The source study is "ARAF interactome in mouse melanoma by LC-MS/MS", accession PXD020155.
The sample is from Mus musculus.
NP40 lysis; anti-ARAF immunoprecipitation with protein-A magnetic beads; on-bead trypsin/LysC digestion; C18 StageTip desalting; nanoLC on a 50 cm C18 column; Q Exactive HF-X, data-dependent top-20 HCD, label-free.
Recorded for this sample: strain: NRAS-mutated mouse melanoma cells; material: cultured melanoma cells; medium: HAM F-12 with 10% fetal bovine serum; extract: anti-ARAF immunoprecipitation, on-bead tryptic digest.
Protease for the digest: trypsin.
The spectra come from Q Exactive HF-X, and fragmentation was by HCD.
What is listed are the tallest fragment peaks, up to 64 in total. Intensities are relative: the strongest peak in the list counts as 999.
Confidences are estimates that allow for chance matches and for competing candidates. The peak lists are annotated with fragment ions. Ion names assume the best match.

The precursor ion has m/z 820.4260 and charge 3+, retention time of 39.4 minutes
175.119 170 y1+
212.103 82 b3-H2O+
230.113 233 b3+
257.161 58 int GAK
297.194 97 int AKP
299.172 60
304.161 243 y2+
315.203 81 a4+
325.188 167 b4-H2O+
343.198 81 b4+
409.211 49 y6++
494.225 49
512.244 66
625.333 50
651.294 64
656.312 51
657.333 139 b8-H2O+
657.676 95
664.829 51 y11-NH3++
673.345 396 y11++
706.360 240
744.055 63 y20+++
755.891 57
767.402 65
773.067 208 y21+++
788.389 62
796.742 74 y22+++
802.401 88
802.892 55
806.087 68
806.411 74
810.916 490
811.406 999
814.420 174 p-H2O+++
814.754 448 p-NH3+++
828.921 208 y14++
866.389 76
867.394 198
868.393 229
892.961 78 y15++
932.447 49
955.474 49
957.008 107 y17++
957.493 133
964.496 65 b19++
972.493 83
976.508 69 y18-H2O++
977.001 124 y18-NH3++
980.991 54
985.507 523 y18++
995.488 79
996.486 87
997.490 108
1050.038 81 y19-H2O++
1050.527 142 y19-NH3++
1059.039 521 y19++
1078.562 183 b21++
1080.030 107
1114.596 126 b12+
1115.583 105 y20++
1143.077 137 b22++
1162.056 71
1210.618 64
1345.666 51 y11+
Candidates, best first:
1) AASIFGGAKPVDTAAREREVEER [0.99]
Modified residues: none
Monoisotopic mass: 2458.2564 Da
Measured neutral mass: 2458.256 Da
Order taken from the database: G7-A8, P10-D12, T13-E17, R18-E19, V20-E21